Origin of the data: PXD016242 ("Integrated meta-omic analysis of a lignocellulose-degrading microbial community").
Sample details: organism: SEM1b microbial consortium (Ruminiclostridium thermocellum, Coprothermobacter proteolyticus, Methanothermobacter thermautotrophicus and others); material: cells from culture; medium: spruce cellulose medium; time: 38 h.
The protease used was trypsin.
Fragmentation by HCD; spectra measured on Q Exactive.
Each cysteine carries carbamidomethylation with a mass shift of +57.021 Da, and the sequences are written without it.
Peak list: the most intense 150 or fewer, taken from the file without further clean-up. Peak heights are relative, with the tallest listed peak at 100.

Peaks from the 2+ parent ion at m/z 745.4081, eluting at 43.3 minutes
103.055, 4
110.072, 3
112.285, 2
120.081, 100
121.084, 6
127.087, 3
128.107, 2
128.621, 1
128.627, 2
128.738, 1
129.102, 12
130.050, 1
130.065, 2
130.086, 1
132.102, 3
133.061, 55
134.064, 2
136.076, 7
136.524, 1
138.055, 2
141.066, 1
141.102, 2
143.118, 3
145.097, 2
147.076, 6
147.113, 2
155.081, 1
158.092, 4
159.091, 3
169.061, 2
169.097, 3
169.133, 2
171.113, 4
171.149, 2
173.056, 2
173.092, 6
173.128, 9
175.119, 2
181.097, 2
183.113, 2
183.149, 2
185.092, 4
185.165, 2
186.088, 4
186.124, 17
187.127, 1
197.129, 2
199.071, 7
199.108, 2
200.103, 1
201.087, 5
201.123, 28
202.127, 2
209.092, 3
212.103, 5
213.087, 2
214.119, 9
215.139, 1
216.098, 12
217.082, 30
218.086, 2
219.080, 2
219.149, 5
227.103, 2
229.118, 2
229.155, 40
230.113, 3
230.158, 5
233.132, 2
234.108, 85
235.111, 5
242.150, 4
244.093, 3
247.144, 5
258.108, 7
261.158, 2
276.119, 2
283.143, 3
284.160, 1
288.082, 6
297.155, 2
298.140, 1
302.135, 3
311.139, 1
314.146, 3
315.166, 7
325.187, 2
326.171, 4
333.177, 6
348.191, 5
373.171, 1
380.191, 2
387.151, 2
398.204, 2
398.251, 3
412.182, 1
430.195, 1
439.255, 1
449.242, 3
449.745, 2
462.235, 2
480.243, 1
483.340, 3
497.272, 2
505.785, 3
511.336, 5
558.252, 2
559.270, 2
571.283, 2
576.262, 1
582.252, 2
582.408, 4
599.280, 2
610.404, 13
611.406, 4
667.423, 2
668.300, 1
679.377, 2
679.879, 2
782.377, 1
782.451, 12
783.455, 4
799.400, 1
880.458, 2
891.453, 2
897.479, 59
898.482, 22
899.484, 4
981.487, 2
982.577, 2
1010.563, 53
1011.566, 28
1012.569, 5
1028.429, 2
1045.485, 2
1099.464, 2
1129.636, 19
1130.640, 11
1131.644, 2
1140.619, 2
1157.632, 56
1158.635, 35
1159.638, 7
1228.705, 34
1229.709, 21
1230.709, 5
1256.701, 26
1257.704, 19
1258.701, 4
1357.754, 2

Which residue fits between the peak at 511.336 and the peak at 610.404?
Between the peaks lies a gap of 99.068, matching valine (V), for which the residue mass is 99.068.

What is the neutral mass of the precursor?
That works out to 1488.802 Da: (m/z − 1.00728) × 2.

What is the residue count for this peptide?
Its length is 13 residues.

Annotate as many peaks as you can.
m/z 133.061: y1 +N
m/z 234.108: y2 +T
m/z 333.177: y3 +V
m/z 480.243: y4 +F
m/z 398.251: b3 +RIQ
m/z 511.336: b4 +L
m/z 610.404: b5 +V
m/z 667.423: b6 +G
m/z 782.451: b7 +D
m/z 897.479: b8 +D
m/z 449.242: b8²⁺
m/z 1010.563: b9 +L
m/z 505.785: b9²⁺
m/z 1157.632: b10 +F
m/z 1256.701: b11 +V
m/z 1357.754: b12 +T
m/z 679.377: b12²⁺
m/z 216.098: y2-H2O
m/z 217.082: y2-NH3
m/z 315.166: y3-H2O
m/z 462.235: y4-H2O
m/z 880.458: b8-NH3
m/z 497.272: b9-NH3²⁺
m/z 483.340: a4
m/z 582.408: a5
m/z 1129.636: a10
m/z 1228.705: a11
m/z 173.056: internal GD
m/z 173.128: internal VT-CO
m/z 183.113: internal VT-H2O
m/z 201.123: internal VT
m/z 219.149: internal FV-CO
m/z 229.118: internal DL
m/z 242.150: internal IQ
m/z 247.144: internal FV
m/z 261.158: internal LF
m/z 288.082: internal GDD
m/z 348.191: internal FVT
m/z 387.151: internal VGDD
m/z 120.081: imm. F
m/z 121.084: imm. F isotope
m/z 134.064: y1 isotope
m/z 202.127: internal VT isotope
m/z 218.086: y2-NH3 isotope
m/z 235.111: y2 isotope
m/z 449.745: b8²⁺ isotope
m/z 611.406: b5 isotope
m/z 679.879: b12²⁺ isotope
m/z 783.455: b7 isotope
m/z 898.482: b8 isotope
m/z 899.484: b8 2nd isotope
m/z 1011.566: b9 isotope
m/z 1012.569: b9 2nd isotope
m/z 1130.640: a10 isotope
m/z 1131.644: a10 2nd isotope
m/z 1158.635: b10 isotope
m/z 1159.638: b10 2nd isotope
m/z 1229.709: a11 isotope
m/z 1230.709: a11 2nd isotope
m/z 1257.704: b11 isotope
m/z 1258.701: b11 2nd isotope

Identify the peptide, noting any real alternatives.
RIQLVGDDLFVTN
Estimated probability: 0.99

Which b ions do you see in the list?
b3, b4, b5, b6, b7, b8, b9, b10, b11 and b12.